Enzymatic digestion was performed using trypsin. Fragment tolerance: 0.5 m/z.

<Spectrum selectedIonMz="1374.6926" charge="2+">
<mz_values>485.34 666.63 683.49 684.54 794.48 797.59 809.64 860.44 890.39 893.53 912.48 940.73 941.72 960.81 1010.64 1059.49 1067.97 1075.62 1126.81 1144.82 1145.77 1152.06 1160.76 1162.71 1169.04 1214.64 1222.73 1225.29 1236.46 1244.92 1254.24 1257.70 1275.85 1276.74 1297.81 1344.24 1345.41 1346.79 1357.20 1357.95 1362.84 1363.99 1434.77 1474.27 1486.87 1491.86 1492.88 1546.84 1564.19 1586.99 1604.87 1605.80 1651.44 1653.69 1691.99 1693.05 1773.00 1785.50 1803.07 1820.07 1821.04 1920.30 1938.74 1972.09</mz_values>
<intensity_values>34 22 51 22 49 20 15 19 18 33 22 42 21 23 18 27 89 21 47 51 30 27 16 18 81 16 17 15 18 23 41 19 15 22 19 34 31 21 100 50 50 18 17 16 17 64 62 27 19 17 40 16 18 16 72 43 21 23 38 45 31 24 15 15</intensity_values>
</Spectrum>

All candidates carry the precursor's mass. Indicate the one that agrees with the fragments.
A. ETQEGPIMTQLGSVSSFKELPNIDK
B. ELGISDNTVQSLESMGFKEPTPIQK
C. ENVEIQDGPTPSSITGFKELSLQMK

B, namely ELGISDNTVQSLESMGFKEPTPIQK. How many b and y ions match? 1 for A, 15 for B and 3 for C.

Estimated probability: 0.99
Interpreted peaks: 485.34 -> y4, 683.49 -> y6, 940.73 -> y8, 1144.82 -> y10, 1275.85 -> y11, 1362.84 -> y12, 1491.86 -> y13, 1691.99 -> y15, 1820.07 -> y16, 1010.64 -> y18 2+, 1067.97 -> y19 2+, 1169.04 -> y21 2+, 1225.29 -> y22 2+, 1257.70 -> b12, 1244.92 -> y23-H2O 2+, 912.48 -> b9-NH3, 1586.99 -> y14-H2O or b15-H2O, 1604.87 -> y14 or b15, 684.54 -> y6 isotope, 941.72 -> y8 isotope, 1145.77 -> y10 isotope, 1363.99 -> y12 isotope, 1492.88 -> y13 isotope, 1693.05 -> y15 isotope, 1821.04 -> y16 isotope